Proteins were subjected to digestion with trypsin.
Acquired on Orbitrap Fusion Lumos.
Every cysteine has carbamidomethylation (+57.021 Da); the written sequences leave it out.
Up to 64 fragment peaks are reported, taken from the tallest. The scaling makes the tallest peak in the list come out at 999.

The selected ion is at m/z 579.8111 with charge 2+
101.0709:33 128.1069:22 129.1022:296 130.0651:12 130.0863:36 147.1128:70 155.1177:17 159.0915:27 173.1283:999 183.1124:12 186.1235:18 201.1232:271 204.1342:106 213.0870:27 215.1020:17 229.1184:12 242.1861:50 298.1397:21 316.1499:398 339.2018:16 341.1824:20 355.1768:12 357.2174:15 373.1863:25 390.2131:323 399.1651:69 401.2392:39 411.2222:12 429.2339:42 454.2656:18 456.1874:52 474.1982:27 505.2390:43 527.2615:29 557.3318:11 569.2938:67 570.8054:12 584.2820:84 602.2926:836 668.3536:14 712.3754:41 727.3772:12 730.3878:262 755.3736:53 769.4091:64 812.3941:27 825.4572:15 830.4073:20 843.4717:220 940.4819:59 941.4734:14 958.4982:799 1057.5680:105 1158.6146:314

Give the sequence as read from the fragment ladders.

Precursor: m/z 579.8111; charge: 2+; neutral mass: 1157.608 Da.

We read the y series from the C-terminus, starting from water plus a proton (19.018):
y1 147.1128: +128.0950 = K
y2 204.1342: +57.0214 = G
y3 390.2131: +186.0789 = W
y4 505.2390: +115.0259 = D
y5 602.2926: +97.0536 = P
y6 730.3878: +128.0952 = K
y7 843.4717: +113.0839 = L/I
y8 958.4982: +115.0265 = D
y9 1057.5680: +99.0698 = V
Spacing between the final y ion and MH+: 101.05 = T

b series (read from the N-terminus; start 1.007, a proton):
b2 201.1232: +200.1159 = a gap that fits L/I + S, or T + V (order open)
b3 316.1499: +115.0267 = D
b4 429.2339: +113.0840 = L/I
b5 557.3318: +128.0979 = K
b7 769.4091: +212.0773 = a gap that fits D + P (order open)
Taking water and the last b ion from MH+ leaves 371.20 = an unresolved gap

Record: peptide TVDLKPDWGK, matched; mass 1157.608 Da, calculated. Note that the steps do not separate L from I.

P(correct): 99%
Labelled peaks: 129.1022 (y1-H2O); 130.0863 (y1-NH3); 147.1128 (y1); 159.0915 (imm W); 173.1283 (a2); 183.1124 (b2-H2O); 186.1235 (y2-H2O); 201.1232 (b2); 204.1342 (y2); 213.0870 (int(PD)); 215.1020 (int(VD)); 229.1184 (int(DL)); 242.1861 (int(LK)); 298.1397 (b3-H2O); 316.1499 (b3); 341.1824 (int(KPD)); 373.1863 (y3-NH3); 390.2131 (y3); 399.1651 (int(PDW)); 401.2392 (a4); 411.2222 (b4-H2O); 429.2339 (b4); 454.2656 (int(DLKP)); 456.1874 (int(PDWG)); 505.2390 (y4); 527.2615 (int(KPDW)); 557.3318 (b5); 570.8054 (precursor-H2O++); 584.2820 (y5-H2O); 602.2926 (y5); 712.3754 (y6-H2O); 730.3878 (y6); 769.4091 (b7); 825.4572 (y7-H2O); 843.4717 (y7); 940.4819 (y8-H2O); 941.4734 (y8-NH3); 958.4982 (y8); 1057.5680 (y9); 1158.6146 (precursor)